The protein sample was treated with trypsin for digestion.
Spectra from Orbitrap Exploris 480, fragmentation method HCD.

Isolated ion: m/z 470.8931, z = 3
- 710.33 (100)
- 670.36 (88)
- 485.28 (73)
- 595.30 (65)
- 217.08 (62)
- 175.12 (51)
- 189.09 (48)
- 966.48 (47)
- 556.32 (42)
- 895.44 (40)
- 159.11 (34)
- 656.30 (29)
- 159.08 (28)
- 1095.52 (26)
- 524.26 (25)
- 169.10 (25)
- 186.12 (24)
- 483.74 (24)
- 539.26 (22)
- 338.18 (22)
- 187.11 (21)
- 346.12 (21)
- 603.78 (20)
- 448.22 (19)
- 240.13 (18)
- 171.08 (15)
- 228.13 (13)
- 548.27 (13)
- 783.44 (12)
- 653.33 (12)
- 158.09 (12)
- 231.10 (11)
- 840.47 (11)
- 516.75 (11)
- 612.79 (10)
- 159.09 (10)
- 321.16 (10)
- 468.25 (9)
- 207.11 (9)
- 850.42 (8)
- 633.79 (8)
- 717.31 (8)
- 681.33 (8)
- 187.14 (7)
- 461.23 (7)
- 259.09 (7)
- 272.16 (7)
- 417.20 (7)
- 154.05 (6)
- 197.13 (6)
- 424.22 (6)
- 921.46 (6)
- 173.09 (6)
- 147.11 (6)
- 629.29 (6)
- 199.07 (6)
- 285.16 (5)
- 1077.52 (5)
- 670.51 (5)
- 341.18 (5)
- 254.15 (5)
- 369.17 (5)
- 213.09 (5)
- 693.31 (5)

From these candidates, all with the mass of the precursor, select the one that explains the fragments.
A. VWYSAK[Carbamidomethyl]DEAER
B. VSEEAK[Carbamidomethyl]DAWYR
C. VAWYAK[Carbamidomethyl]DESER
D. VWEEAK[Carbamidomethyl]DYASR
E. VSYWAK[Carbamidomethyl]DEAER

The answer is B. For the b and y ions, the match counts are 2 for A, 14 for B, 2 for C, 2 for D and 4 for E.

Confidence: 90%
Fragment assignments: y1-NH3 at 158.09, imm. W at 159.09, a2 at 159.11, b2-H2O at 169.10, y1 at 175.12, b2 at 187.11, internal SE-CO at 189.09, internal SE-H2O at 199.07, internal SE at 217.08, internal EE-CO at 231.10, internal EE at 259.09, y2-NH3 at 321.16, y2 at 338.18, internal SEE at 346.12, y6²⁺ at 448.22, y7²⁺ at 483.74, y3 at 524.26, y8-H2O²⁺ at 539.26, y8²⁺ at 548.27, y4 at 595.30, y9-H2O²⁺ at 603.78, y9²⁺ at 612.79, y10²⁺ at 656.30, y5 at 710.33, y6 at 895.44, y7 at 966.48, y8-H2O at 1077.52, y8 at 1095.52